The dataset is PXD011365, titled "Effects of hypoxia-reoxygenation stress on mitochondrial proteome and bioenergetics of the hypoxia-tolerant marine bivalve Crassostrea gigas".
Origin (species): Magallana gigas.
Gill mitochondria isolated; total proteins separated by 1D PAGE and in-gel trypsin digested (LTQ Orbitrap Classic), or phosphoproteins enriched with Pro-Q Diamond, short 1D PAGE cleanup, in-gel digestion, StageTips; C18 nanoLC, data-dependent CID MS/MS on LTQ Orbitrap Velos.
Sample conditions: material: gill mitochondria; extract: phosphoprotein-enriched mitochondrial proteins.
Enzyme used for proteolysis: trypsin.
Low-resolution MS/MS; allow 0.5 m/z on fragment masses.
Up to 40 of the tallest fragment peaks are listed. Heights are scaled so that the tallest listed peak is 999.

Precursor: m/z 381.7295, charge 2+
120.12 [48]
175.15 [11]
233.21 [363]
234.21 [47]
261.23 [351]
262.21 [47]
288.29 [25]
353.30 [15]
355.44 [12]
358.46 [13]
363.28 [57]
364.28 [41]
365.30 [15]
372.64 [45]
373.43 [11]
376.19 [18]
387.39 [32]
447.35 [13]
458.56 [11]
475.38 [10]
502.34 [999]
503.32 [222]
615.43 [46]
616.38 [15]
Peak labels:
m/z 502.34: y5
m/z 615.43: y6 +L
m/z 261.23: b2 +FL
m/z 233.21: a2
m/z 372.64: precursor-H2O++
m/z 503.32: y5 isotope
ID: FLAVGQK
Estimated confidence: 0.55